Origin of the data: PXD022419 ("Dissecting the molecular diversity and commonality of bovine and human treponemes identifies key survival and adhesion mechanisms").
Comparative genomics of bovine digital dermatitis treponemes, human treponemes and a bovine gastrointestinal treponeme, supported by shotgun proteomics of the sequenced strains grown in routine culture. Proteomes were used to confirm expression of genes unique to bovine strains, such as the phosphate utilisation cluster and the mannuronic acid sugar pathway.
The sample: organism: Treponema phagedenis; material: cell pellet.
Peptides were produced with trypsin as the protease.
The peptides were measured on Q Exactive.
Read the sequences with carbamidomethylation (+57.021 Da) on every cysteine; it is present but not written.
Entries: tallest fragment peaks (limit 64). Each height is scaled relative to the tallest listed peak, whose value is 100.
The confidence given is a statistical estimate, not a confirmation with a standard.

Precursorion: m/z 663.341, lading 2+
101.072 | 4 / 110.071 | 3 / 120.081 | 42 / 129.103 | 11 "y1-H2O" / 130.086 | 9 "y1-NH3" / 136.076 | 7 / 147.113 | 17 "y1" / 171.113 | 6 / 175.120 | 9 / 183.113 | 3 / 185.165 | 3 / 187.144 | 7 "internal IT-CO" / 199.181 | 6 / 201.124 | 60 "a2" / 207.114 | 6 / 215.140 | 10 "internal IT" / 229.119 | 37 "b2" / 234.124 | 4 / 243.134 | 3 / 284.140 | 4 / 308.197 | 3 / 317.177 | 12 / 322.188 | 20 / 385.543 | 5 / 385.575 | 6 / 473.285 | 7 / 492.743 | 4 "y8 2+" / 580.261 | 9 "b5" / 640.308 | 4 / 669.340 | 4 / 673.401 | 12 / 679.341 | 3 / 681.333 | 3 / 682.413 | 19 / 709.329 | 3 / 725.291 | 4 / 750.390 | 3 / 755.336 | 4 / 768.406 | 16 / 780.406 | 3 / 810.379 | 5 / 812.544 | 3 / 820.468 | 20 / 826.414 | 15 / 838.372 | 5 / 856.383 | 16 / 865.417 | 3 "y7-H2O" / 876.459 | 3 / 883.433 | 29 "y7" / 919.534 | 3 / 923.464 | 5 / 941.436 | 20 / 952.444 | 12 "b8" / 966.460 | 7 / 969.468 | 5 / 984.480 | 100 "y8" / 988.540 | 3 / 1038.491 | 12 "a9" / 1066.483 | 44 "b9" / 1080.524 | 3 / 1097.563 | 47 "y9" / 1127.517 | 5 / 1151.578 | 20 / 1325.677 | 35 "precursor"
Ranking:
  DLITDVLCNIK, carrying a sodium ion in place of a proton (+21.982 Da) at an undetermined site - 90%
Measured neutral mass: 1324.667 Da